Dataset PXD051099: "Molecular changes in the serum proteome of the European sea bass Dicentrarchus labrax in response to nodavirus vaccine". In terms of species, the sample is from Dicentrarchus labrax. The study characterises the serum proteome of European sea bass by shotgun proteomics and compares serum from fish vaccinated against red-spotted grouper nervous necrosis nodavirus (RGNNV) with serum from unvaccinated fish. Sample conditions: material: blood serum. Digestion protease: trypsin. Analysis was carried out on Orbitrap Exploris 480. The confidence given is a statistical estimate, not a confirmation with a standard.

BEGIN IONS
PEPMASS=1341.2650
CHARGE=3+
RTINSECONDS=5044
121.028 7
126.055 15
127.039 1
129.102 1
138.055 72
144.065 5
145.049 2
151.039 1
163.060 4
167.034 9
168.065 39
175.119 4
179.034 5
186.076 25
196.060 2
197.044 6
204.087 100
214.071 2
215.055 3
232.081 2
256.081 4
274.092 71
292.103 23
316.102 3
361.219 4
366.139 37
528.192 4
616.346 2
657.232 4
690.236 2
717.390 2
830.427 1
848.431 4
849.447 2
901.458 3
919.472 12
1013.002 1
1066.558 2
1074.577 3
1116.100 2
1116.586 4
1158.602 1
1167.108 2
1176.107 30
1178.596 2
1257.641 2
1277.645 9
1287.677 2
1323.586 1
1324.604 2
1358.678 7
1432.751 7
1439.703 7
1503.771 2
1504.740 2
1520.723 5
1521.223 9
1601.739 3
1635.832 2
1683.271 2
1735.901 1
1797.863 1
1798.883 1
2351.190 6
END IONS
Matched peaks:
y1: 175.119
y3: 361.219
b5: 616.346
b6: 717.390
b7: 848.431
b8: 919.472
b12: 1287.677
b7-H2O: 830.427
b8-H2O: 901.458
HexNAc fragment: 138.055
HexNAc fragment: 144.065
HexNAc-2H2O: 168.065
HexNAc-H2O: 186.076
HexNAc: 204.087
NeuAc-H2O: 274.092
NeuAc: 292.103
HexHexNAc: 366.139
Hex2HexNAc: 528.192
HexHexNAcNeuAc: 657.232
Y0^2+: 1074.577
Y1^2+: 1176.107
Y2^2+: 1277.645
Y3^2+: 1358.678
Y4^2+: 1439.703
Y5^2+: 1520.723
Y1: 2351.190
Y5^2+ iso1: 1521.223
Ranking:
1. KTLSWTMAPSALGVMN[Glycan:HexNAc3Hex6NeuAc1]VSVR via the M+1 peak, 90%
Modifications: an N-glycan of composition HexNAc3Hex6NeuAc1 on N16
Calculated monoisotopic mass: 4019.7736 Da
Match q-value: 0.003